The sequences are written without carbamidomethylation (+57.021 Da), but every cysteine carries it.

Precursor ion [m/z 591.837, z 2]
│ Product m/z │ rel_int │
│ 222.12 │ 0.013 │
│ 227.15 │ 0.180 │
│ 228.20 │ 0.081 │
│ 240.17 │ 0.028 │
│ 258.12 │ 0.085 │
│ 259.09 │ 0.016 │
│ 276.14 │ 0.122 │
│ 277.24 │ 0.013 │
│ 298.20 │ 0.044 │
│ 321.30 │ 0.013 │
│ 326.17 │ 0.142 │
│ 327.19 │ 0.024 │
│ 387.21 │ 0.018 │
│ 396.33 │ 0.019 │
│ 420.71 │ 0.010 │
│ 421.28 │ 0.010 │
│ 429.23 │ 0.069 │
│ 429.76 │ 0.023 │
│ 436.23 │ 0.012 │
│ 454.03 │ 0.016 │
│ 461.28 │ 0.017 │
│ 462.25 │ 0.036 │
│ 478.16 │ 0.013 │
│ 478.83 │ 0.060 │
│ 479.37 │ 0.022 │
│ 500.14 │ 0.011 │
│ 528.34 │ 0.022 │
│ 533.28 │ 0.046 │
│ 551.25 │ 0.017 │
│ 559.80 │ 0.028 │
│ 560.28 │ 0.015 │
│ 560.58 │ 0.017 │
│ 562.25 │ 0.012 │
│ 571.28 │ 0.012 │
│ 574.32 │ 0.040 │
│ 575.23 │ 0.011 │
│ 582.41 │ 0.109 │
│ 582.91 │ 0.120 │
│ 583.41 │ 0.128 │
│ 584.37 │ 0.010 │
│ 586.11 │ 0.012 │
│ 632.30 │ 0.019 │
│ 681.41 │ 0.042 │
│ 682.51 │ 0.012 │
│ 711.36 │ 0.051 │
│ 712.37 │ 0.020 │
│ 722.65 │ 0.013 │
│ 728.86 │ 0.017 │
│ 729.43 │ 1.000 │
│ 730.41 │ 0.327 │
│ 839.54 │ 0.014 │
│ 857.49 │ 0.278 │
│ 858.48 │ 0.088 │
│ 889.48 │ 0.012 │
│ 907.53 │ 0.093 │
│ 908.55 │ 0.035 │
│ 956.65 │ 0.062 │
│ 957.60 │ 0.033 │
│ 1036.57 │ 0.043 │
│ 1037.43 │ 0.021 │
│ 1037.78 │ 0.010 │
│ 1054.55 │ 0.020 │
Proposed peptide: (fo)-VVVKPVAGEEK (90%)
Mods: formylation on the N-terminus
Elemental formula: C53H91N13O17
Explained intensity: 75%
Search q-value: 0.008
From protein: V-type proton ATPase subunit E (AB1Y20_000141, A0AB34K799)
Position in protein: 129-139
Protein's organism: Prymnesium parvum
Measured neutral mass: 1181.659 Da
Stretches of unproven order: P5-A7, G8-E9
Interpreted peaks: 227.15 (b(2)+); 258.12 (y(2)-H2O+ or y(5)-H2O++); 276.14 (y(2)+); 298.20 (a(3)+); 326.17 (b(3)+); 429.23 (y(8)++); 462.25 (y(4)+); 478.83 (y(9)++); 528.34 (y(10)++); 582.91 (precursor-H2O++); 711.36 (y(7)-H2O+); 729.43 (y(7)+); 730.41 (y(7)+ isotope); 857.49 (y(8)+); 858.48 (y(8)+ isotope); 907.53 (b(9)+); 908.55 (b(9)+ isotope); 956.65 (y(9)+); 957.60 (y(9)+ isotope); 1036.57 (b(10)+); 1037.43 (b(10)+ isotope)

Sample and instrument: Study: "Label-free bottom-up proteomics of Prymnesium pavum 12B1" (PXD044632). The sample material stems from Prymnesium parvum. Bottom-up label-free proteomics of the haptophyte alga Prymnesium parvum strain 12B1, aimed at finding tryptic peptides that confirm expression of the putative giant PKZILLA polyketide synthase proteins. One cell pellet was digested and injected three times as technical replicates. Conditions of this sample: strain: 12B1; material: lyophilized cell pellet; extract: tryptic peptides (urea/SDS lysate). Protease for the digest: trypsin. MS instrument: Orbitrap Fusion | fragmentation: CID. Fragment tolerance: 0.5 m/z.